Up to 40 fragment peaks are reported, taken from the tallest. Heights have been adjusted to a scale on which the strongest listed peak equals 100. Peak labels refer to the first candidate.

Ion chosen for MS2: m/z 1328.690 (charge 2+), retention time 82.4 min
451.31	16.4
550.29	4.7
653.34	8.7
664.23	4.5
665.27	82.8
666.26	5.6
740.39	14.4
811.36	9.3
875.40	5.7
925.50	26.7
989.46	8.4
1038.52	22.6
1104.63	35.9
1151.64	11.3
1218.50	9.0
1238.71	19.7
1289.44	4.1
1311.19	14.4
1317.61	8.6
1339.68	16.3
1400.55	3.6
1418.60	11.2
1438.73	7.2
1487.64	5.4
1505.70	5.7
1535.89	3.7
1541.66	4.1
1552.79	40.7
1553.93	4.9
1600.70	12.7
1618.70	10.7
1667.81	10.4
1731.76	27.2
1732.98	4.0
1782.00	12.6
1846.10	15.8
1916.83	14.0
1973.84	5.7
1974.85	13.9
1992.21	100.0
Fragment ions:
* 451.31 = y1
* 653.34 = y3
* 740.39 = y4
* 811.36 = y5
* 925.50 = y6
* 1038.52 = y7
* 1151.64 = y8
* 1238.71 = y9
* 1339.68 = y10
* 1438.73 = y11
* 1552.79 = y12
* 1667.81 = y13
* 1782.00 = y14
* 1992.21 = y16
* 550.29 = b2
* 665.27 = b3
* 875.40 = b5
* 989.46 = b6
* 1104.63 = b7
* 1218.50 = b8
* 1317.61 = b9
* 1418.60 = b10
* 1505.70 = b11
* 1618.70 = b12
* 1731.76 = b13
* 1916.83 = b15
* 1535.89 = y12-NH3
* 1400.55 = b10-H2O
* 1487.64 = b11-H2O
* 1600.70 = b12-H2O
* 666.26 = b3 isotope
* 1553.93 = y12 isotope
Suggested sequence: [TMTpro]-NMDPLNDNVTSLLNASSDK[TMTpro]
Chance of being right: 99%
Mods: a TMTpro tag on the N-terminus and a TMTpro tag on K19; Molecular formula: C99[13C]14H188N26[15N]4O40S; Matched intensity: 90%; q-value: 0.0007; Taxon: Homo sapiens; Neutral mass: 2655.365 Da

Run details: The sample was obtained from Homo sapiens. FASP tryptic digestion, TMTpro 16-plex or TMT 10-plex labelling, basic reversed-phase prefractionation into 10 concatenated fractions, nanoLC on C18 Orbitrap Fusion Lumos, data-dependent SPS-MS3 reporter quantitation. Protease for the digest: trypsin. Fragment spectra were generated by CID and measured on Orbitrap Fusion Lumos. Fragment m/z values are accurate only to about 0.5.